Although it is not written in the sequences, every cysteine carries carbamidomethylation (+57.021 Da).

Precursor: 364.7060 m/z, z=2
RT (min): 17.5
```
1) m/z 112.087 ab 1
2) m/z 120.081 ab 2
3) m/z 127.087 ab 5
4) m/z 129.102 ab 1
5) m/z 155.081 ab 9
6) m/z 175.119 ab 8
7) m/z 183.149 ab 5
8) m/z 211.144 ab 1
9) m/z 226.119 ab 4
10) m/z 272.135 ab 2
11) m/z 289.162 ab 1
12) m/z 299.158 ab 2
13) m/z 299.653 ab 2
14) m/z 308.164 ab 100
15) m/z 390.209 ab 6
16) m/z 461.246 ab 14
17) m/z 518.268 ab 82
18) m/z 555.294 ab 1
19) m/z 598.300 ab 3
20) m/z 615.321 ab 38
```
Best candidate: IPGATNR - confident, 99%
Mods: none
Formula: C30H53N11O10
Calculated monoisotopic mass: 727.3977 Da
Bond coverage: 6 of 6
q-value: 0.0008
Source protein: Antithrombin-III (SERPINC1, P41361)
Position in protein: 73-79
Protein's organism: Bos taurus
Neutral mass: 727.397 Da
Stretches of unproven order: none
Fragment ions:
| m/z | ion |
|---|---|
| 112.087 | R-NH3 immonium |
| 127.087 | int(PG-CO) |
| 155.081 | int(PG) |
| 175.119 | y1 |
| 183.149 | a2 |
| 211.144 | b2 |
| 226.119 | int(PGA) |
| 272.135 | y2-NH3 |
| 289.162 | y2 |
| 299.158 | y6-H2O++ |
| 299.653 | y6-NH3++ |
| 308.164 | y6++ |
| 390.209 | y3 |
| 461.246 | y4 |
| 518.268 | y5 |
| 598.300 | y6-NH3 |
| 615.321 | y6 |

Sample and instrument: Organism of origin: Homo sapiens. Recorded for this sample: strain: ARPE-19; material: small extracellular vesicles. Proteolysis was carried out with trypsin. Run on Q Exactive HF.